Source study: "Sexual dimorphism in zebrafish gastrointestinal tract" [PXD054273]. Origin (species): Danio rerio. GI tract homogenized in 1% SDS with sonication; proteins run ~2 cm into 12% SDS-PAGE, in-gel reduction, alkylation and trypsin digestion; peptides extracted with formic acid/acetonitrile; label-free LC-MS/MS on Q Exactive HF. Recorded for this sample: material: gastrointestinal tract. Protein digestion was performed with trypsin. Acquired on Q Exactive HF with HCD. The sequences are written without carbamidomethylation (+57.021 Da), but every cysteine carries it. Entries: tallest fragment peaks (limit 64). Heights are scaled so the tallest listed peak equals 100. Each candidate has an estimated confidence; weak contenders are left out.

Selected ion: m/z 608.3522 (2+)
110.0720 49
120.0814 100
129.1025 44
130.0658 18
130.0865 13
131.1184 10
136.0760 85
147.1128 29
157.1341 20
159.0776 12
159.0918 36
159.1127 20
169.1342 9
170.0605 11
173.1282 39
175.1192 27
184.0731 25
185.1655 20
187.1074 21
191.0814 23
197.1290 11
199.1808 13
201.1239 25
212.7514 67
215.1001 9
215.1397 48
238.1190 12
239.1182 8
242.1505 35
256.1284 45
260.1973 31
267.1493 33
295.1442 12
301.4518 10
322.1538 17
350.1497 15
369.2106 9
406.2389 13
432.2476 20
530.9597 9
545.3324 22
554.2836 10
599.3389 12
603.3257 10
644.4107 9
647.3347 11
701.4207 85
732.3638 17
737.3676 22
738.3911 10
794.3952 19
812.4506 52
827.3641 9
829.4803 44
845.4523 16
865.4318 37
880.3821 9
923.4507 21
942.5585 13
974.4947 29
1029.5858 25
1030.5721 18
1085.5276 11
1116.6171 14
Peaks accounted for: 701.4207 is y7, 812.4506 is y8-NH3, 256.1284 is b3-H2O, 829.4803 is y8, 129.1025 is y1-H2O, 260.1973 is y2, 147.1128 is y1, 1029.5858 is y10, 545.3324 is y5, 187.1074 is b2, 159.1127 is a2, 432.2476 is y4, 1116.6171 is y11, 406.2389 is y8-H2O++, 942.5585 is y9, 130.0865 is y1-NH3, 599.3389 is precursor-H2O++, 554.2836 is b6-H2O, 369.2106 is b4-H2O
Proposed peptide: VSSIQGVLGDLK, high
PTMs: none; Elemental formula: C53H94N14O18; Calculated mass: 1214.6871 Da; Mass error: +2.3 ppm; Intensity explained: 33%; Backbone bonds with an ion: 9 of 11; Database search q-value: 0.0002; From protein: Prefoldin subunit 4 (pfdn4, F1R0Z8); Protein positions: 106-117; Species: Danio rerio; Residues the ladder does not order: G6-V7, G9-D10